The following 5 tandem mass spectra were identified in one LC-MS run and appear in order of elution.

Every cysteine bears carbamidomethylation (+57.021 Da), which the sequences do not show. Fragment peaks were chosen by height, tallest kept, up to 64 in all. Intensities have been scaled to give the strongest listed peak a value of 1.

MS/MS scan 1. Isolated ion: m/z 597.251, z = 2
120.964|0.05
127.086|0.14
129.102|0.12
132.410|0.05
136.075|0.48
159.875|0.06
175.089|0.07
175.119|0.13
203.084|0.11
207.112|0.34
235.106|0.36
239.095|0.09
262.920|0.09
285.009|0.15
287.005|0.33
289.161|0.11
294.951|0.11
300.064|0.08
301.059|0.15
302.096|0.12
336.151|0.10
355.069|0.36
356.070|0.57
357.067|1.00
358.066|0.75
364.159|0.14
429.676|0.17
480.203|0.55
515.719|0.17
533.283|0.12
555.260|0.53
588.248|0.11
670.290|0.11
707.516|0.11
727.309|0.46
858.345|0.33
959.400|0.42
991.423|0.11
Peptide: YATMGDHENR (confidence 99%)
Formula: C48H72N16O18S; Backbone bonds with an ion: 8 of 9; Precursor neutral mass: 1192.487 Da
Labelled peaks:
* 480.20 = y8 2+
* 555.26 = y4
* 136.08 = imm Y
* 727.31 = y6
* 959.40 = y8
* 235.11 = b2
* 207.11 = a2
* 858.35 = y7
* 429.68 = y7 2+
* 515.72 = y9 2+
* 364.16 = y6 2+
* 175.12 = y1
* 289.16 = y2
* 588.25 = prec-H2O 2+
* 670.29 = y5
* 336.15 = b3

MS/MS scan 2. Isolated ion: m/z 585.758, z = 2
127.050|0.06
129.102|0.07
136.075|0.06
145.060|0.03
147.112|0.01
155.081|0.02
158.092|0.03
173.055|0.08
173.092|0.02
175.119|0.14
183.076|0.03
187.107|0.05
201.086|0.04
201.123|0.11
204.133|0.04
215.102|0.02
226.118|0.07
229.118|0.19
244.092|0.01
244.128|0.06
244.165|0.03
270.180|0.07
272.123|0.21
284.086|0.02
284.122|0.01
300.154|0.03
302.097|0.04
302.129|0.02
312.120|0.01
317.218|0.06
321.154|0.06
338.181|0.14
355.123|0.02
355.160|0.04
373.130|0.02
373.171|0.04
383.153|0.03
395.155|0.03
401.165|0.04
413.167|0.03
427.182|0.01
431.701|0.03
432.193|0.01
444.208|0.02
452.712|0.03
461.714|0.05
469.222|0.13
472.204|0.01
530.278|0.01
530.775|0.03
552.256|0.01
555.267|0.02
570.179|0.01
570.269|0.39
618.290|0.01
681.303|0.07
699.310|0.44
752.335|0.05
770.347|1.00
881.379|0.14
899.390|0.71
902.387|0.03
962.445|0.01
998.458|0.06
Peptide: GDVEAETMYR (confidence 99%)
Formula: C48H75N13O19S; Backbone bonds with an ion: 8 of 9; Precursor neutral mass: 1169.501 Da
Labelled peaks:
* 770.35 = y6
* 899.39 = y7
* 699.31 = y5
* 570.27 = y4
* 272.12 = b3
* 229.12 = int. VE
* 338.18 = y2
* 881.38 = y7-H2O
* 175.12 = y1
* 469.22 = y3
* 201.12 = int. VE-CO
* 173.06 = b2
* 681.30 = y5-H2O
* 244.13 = a3
* 321.15 = y2-NH3
* 998.46 = y8
* 136.08 = imm Y
* 752.34 = y6-H2O
* 187.11 = int. DV-CO
* 401.17 = b4
* 373.17 = a4
* 201.09 = int. EA
* 145.06 = a2
* 300.15 = int. VEA
* 183.08 = int. EA-H2O
* 158.09 = y1-NH3
* 383.15 = b4-H2O
* 444.21 = a5
* 215.10 = int. DV
* 173.09 = int. EA-CO
* 552.26 = y4-H2O
* 472.20 = b5

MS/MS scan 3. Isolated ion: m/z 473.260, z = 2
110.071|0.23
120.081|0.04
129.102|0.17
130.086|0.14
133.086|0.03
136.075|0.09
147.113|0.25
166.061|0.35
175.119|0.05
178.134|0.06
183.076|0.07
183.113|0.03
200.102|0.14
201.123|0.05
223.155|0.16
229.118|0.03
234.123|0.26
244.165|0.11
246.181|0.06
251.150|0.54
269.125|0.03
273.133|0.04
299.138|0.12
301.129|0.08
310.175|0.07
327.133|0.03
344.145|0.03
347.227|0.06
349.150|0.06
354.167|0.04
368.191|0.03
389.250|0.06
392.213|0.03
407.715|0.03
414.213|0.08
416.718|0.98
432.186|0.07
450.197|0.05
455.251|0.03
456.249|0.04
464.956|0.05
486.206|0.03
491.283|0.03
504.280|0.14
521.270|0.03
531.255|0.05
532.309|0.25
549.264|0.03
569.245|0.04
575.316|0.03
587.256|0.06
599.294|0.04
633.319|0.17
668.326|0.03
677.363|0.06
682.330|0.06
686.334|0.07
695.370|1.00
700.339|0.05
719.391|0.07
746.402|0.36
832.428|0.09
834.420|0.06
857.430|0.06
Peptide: IHYGQTVK (confidence 99%)
Formula: C43H68N12O12; Backbone bonds with an ion: 6 of 7; Precursor neutral mass: 944.505 Da
Labelled peaks:
* 695.37 = y6
* 416.72 = y7 2+
* 251.15 = b2
* 147.11 = y1
* 532.31 = y5
* 110.07 = imm H
* 129.10 = y1-H2O
* 223.16 = a2
* 130.09 = y1-NH3
* 136.08 = imm Y
* 832.43 = y7
* 414.21 = b3
* 301.13 = int. HY
* 347.23 = y3
* 349.15 = int. YGQ
* 682.33 = b6-H2O
* 246.18 = y2
* 677.36 = y6-H2O
* 700.34 = b6
* 201.12 = int. TV
* 450.20 = int. YGQT
* 273.13 = int. HY-CO
* 599.29 = b5
* 486.21 = int. HYGQ
* 407.72 = y7-H2O 2+
* 183.11 = int. TV-H2O

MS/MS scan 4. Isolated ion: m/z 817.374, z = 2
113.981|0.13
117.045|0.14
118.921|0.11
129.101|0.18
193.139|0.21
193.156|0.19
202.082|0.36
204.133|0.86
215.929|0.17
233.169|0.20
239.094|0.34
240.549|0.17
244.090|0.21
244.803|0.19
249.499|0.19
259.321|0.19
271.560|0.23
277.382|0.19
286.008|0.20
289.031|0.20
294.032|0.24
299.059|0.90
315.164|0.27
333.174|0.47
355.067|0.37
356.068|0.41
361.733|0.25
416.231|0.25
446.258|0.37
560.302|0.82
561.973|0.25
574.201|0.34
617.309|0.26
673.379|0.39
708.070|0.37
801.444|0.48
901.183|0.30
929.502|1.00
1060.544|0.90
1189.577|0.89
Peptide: NSDQEMQQLNLEGK (confidence 99%)
Formula: C65H108N20O27S; Backbone bonds with an ion: 10 of 13; Precursor neutral mass: 1632.733 Da
Labelled peaks:
* 929.50 = y8
* 1060.54 = y9
* 1189.58 = y10
* 204.13 = y2
* 560.30 = y5
* 801.44 = y7
* 333.17 = y3
* 673.38 = y6
* 446.26 = y4
* 202.08 = b2
* 574.20 = b5
* 315.16 = y3-H2O
* 244.09 = int. DQ
* 129.10 = y1-H2O

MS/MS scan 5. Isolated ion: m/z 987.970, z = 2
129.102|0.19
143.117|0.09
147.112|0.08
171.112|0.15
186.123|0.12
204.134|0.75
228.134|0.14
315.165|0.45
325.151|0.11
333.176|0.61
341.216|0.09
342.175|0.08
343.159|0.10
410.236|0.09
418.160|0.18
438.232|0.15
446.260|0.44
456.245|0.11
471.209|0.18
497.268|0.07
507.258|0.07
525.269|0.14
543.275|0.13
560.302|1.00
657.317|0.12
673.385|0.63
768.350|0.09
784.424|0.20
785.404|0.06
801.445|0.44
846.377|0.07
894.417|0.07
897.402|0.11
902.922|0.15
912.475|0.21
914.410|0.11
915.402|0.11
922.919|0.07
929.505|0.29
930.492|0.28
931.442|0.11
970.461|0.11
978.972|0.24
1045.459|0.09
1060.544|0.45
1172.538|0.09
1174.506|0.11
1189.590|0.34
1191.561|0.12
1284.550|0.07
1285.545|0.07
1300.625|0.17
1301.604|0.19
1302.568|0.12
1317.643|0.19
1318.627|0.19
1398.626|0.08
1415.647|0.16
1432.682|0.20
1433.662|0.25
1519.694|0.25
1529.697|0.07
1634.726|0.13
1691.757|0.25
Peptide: IGIGN(deam)SDQEMQQLNLEGK (confidence 98%)
Formula: C81H135N23O32S; Backbone bonds with an ion: 17 of 17; Precursor neutral mass: 1973.925 Da
Labelled peaks:
* 560.30 = y5
* 204.13 = y2
* 673.39 = y6
* 333.18 = y3
* 315.17 = y3-H2O
* 1060.54 = y9
* 801.45 = y7
* 446.26 = y4
* 1189.59 = y10
* 929.51 = y8
* 1519.69 = y13
* 1691.76 = y15
* 978.97 = prec-H2O 2+
* 912.48 = y8-NH3
* 1432.68 = y12
* 784.42 = y7-NH3
* 129.10 = y1-H2O
* 1317.64 = y11
* 1300.63 = y11-NH3
* 1415.65 = b13
* 902.92 = y16 2+
* 171.11 = b2
* 438.23 = b5-H2O
* 228.13 = int. LN
* 525.27 = b6-H2O
* 1634.73 = y14
* 543.28 = b6
* 186.12 = y2-H2O
* 1302.57 = b12
* 1174.51 = b11
* 897.40 = b9-H2O
* 915.40 = b9
* 931.44 = y17 2+
* 456.25 = b5
* 343.16 = int. GIGN(deam)
* 768.35 = b8-H2O
* 341.22 = b4
* 143.12 = a2
* 147.11 = y1
* 1398.63 = b13-NH3
* 922.92 = y17-NH3 2+
* 894.42 = y16-NH3 2+
* 1285.55 = b12-NH3
* 1284.55 = b12-H2O
* 846.38 = y15 2+
* 1529.70 = b14

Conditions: Organism(s): Homo sapiens. Fragmented using HCD.